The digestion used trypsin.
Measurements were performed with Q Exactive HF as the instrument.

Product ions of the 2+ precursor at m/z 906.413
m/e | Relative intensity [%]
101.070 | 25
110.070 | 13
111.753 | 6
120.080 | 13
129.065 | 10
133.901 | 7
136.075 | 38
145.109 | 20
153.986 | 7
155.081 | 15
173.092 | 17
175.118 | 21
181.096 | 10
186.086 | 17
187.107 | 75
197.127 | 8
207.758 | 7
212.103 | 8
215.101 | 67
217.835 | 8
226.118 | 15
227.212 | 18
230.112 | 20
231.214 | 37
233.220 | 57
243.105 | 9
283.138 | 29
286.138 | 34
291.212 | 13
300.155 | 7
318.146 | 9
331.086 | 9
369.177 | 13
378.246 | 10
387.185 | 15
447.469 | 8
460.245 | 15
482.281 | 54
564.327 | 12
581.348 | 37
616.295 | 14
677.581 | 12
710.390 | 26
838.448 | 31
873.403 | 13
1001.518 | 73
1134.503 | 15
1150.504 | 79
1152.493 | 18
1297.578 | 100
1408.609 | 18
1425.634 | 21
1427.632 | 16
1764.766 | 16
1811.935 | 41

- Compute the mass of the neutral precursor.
  The value is 1810.811 Da, the product of (m/z − 1.00728) and 2.

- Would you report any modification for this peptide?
  Yes, modified as follows: methylthio (MMTS) blocking on C7.

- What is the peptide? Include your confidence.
  DVATQFC[Methylthio]YQEVGHLR (very high)

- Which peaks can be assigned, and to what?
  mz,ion
101.070,immonium Q
110.070,immonium H
120.080,immonium F
136.075,immonium Y
155.081,int(AT-H2O)
173.092,int(AT)
175.118,y1
187.107,a2
212.103,int(TQ-H2O)
215.101,b2
230.112,int(TQ)
286.138,b3
369.177,b4-H2O
387.185,b4
482.281,y4
564.327,y5-NH3
581.348,y5
710.390,y6
838.448,y7
1001.518,y8
1150.504,y9
1297.578,y10
1408.609,y11-NH3
1425.634,y11

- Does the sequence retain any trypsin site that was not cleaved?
  The peptide contains none.

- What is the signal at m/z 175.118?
  The signal at m/z 175.118 corresponds to y1, namely the last residue (R), charge 1+.